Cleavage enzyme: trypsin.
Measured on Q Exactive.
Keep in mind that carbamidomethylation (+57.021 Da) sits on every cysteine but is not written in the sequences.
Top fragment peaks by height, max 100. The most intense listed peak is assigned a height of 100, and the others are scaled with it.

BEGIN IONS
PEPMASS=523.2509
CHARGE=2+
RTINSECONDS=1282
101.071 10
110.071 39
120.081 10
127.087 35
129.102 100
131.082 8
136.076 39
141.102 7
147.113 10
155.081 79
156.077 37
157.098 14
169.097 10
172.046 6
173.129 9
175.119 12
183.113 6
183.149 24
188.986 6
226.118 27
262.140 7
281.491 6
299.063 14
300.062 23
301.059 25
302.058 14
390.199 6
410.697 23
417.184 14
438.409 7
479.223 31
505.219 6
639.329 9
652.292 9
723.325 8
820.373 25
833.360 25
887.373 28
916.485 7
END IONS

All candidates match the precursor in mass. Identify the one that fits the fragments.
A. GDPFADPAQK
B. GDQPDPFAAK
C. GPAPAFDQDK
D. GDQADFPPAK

Which one? C, GPAPAFDQDK.

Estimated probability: 99%
Fragment assignments: y1-H2O at 129.102, b2 at 155.081, a2 at 127.087, b3 at 226.118, y7 at 820.373, y7++ at 410.697, immonium F at 120.081, immonium Q at 101.071, y1 at 147.113, y5 at 652.292, y6 at 723.325, y2 at 262.140, y4 at 505.219, y3 at 390.199